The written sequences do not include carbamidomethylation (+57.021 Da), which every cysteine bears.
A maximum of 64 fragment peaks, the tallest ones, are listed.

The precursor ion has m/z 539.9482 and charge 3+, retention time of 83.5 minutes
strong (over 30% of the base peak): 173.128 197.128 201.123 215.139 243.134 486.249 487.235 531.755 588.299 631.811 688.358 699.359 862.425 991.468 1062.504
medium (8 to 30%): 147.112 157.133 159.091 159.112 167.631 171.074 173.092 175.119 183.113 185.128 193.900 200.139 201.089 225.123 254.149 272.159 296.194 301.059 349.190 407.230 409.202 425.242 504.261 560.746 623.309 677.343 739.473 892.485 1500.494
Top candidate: ELLSLAEYNVHMAK
Estimated confidence: 0.99
Other candidates: n/a
Molecular formula: C72H116N18O22S
Monoisotopic mass: 1616.8232 Da
Precursor error: -0.3 ppm
Intensity explained: 69%
Cleavages seen: 10 of 13
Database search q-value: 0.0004
Measured neutral mass: 1616.823 Da
Labelled peaks: 147.112 [y1]; 349.190 [y3]; 486.249 [y4]; 699.359 [y6]; 862.425 [y7]; 991.468 [y8]; 1062.504 [y9]; 531.755 [y9^2]; 588.299 [y10^2]; 631.811 [y11^2]; 688.358 [y12^2]; 243.134 [b2]; 200.139 [y2-18]; 201.123 [y2-17]; 487.235 [y8-18^2]; 225.123 [b2-18]; 425.242 [b4-18]; 215.139 [a2]; 157.133 [internal LA-28]; 173.092 [internal AE-28]; 185.128 [internal LA]; 201.089 [internal AE]; 254.149 [internal SLA-18]; 272.159 [internal SLA]

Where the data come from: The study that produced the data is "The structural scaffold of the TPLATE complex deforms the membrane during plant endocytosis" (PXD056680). Sample source (organism): Arabidopsis thaliana. Digested with trypsin.